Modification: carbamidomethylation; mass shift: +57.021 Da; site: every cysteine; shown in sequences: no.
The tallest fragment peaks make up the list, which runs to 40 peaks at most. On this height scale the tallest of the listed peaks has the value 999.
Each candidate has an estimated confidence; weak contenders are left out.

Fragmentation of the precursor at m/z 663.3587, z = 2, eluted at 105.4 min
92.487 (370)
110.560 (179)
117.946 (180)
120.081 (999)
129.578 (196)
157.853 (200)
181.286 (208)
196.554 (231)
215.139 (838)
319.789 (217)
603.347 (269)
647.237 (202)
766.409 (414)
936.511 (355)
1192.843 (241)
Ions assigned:
y6 603.347
y7 766.409
y9 936.511
a2 215.139
imm F 120.081
Candidate: ELFGLYGQTIGK
P(correct): 90%
Modifications: none
Chemical formula: C62H96N14O18
Share of listed intensity explained: 56%
Bonds covered: 3 of 11
Protein: small monomeric GTPase (sar1b, A0A671XXS5)
Location: 156-167
Organism: Sparus aurata
Measured neutral mass: 1324.703 Da
Stretches of unproven order: E1-F3, G4-L5, G7-K12

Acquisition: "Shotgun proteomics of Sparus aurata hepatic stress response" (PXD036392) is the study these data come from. Derived from Sparus aurata. Experimental condition: material: liver; trial: net handling; time: 45 days. Protein cleavage by trypsin. The instrument in this experiment was Q Exactive.